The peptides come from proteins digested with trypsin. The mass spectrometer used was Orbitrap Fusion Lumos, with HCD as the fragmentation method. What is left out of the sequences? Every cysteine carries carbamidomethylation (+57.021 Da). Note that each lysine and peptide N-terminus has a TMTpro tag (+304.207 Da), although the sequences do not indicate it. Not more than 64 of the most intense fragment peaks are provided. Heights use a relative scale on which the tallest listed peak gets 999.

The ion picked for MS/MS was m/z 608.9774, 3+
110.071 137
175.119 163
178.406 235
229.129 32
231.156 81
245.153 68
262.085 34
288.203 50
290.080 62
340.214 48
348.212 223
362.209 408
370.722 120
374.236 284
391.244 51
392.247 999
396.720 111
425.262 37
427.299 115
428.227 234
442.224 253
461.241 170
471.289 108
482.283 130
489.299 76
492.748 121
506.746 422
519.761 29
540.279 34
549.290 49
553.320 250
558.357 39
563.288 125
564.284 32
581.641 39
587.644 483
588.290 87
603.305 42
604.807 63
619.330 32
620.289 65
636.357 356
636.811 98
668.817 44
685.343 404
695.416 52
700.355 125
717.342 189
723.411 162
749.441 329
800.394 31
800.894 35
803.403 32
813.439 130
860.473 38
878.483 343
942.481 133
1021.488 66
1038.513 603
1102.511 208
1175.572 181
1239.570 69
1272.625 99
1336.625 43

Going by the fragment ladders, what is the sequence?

Neutral mass 1823.910 Da (precursor m/z 608.9774, 3+).

The y-ion series, read from the C-terminus, with a start of 19.018 (water plus a proton):
y1 175.119: +156.101 = R
y2 288.203: +113.084 = L/I
y3 425.262: +137.059 = H
y4 482.283: +57.021 = G
y5 553.320: +71.037 = A
y6 700.355: +147.035 = M(+15.99)
y7 813.439: +113.084 = L/I
y8 942.481: +129.042 = E
y9 1102.511: +160.030 = C(+57.02)
y10 1239.570: +137.059 = H
y11 1336.625: +97.055 = P
What remains between the final y ion and the whole peptide (MH+)? 488.29 = possibly P + S, after taking off the terminal +304.21 (order not shown)

Beginning at a proton (1.007), read the b ions from the N-terminus:
b1 392.247: +391.240 = S with the terminal +304.21
b2 489.299: +97.052 = P
b4 723.411: +234.112 = possibly A + Y, or F + S, or H + P (order not shown)

The matching peptide is SPPHCELM(+15.99)AGHLR; 1823.910 Da is its calculated mass. The masses do not tell L from I, so that choice is not read from the ladders.

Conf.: almost certain, 99%
Fragment ions: y1 = 175.119 | y2 = 288.203 | y3 = 425.262 | y4 = 482.283 | y5 = 553.320 | y6 = 700.355 | y7 = 813.439 | y8 = 942.481 | y9 = 1102.511 | y10 = 1239.570 | y10++ = 620.289 | y11 = 1336.625 | y11++ = 668.817 | y12++ = 717.342 | b1 = 392.247 | b2 = 489.299 | b4 = 723.411 | b4++ = 362.209 | b5++ = 442.224 | b6++ = 506.746 | b7++ = 563.288 | b8++ = 636.811 | y6-CH4SO = 636.357 | y7-CH4SO = 749.441 | y8-CH4SO = 878.483 | y9-CH4SO = 1038.513 | y10-CH4SO = 1175.572 | y10-CH4SO++ = 588.290 | y11-CH4SO = 1272.625 | y12-CH4SO++ = 685.343 | b2-H2O = 471.289 | a3 = 558.357 | a4 = 695.416 | precursor-CH4SO+++ = 587.644 | precursor-NH3+++ = 603.305 | internal-CE-CO = 262.085 | internal-CE = 290.080 | Imm-H = 110.071